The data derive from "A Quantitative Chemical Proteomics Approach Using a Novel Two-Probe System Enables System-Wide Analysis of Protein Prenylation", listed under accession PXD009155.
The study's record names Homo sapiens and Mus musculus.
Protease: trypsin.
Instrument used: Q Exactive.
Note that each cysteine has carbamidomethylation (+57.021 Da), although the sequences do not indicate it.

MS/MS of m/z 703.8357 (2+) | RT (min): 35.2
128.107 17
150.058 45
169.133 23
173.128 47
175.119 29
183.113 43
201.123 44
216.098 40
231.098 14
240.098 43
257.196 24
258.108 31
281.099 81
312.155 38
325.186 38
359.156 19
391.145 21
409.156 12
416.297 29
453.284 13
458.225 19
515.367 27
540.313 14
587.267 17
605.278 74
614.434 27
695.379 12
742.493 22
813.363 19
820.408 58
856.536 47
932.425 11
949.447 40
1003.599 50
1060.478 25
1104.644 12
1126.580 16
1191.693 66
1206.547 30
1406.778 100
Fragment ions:
- y1, 150.058
- y2, 281.099
- y3, 409.156
- y5, 605.278
- y7, 820.408
- y8, 949.447
- y10, 1206.547
- b2, 201.123
- b4, 458.225
- b5, 587.267
- b10, 1126.580
- y3-H2O, 391.145
- y8-NH3, 932.425
- y9-NH3, 1060.478
- b2-H2O, 183.113
- b3-H2O, 312.155
- a2, 173.128
- internal-TE, 231.098
- internal-EQ-H2O, 240.098
- internal-EQ, 258.108
- internal-PVQ, 325.186
- internal-TEQ, 359.156
- internal-KPVQ, 453.284
Best hit: VTEQESKPVQMM [99%]
PTMs: none
Monoisotopic mass: 1405.6581 Da
Precursor mass error: -0.9 ppm
Cleavages seen: 7 of 11
Protein match: Ovalbumin (SERPINB14, P01012)
Species: Gallus gallus
Precursor neutral mass: 1405.657 Da